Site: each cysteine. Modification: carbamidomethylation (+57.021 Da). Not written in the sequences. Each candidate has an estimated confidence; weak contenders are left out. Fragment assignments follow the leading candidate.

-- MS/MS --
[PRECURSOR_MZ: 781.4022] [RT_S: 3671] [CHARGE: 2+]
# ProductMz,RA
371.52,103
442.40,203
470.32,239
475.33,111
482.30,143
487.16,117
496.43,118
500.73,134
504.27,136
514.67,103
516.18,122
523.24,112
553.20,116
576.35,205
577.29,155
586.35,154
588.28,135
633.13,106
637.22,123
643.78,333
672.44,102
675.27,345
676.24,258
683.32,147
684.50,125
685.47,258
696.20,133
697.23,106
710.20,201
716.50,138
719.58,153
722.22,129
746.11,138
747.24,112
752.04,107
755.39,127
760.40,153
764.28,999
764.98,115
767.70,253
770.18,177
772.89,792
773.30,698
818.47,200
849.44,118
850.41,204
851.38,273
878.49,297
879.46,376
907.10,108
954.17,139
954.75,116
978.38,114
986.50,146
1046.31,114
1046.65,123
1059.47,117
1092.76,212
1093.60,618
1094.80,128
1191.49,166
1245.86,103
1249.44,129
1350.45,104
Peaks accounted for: 504.27 (y5+); 878.49 (y9+); 1191.49 (y12+ +VDV); 675.27 (y14++ +TG); 470.32 (b5+); 760.40 (y8-NH3+); 442.40 (a5+); 773.30 (precursor-NH3++)
Putative peptide: VITGVDVTDSASVNGK, probability 90%
Modified residues: none
Chemical formula: C65H112N18O26
Share of listed intensity explained: 18%
Neutral mass: 1560.790 Da
Order not fixed by the main ion series: V1-I2, T3-G4, D6-V7, T8-A11, S12-K16

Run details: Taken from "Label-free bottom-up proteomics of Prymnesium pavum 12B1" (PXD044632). The sample derives from Prymnesium parvum. The sample: strain: 12B1; material: lyophilized cell pellet; extract: tryptic peptides (urea/SDS lysate). Enzyme: trypsin. Instrument: Orbitrap Fusion; fragmentation: CID. Expect fragment mass errors of up to 0.5 m/z.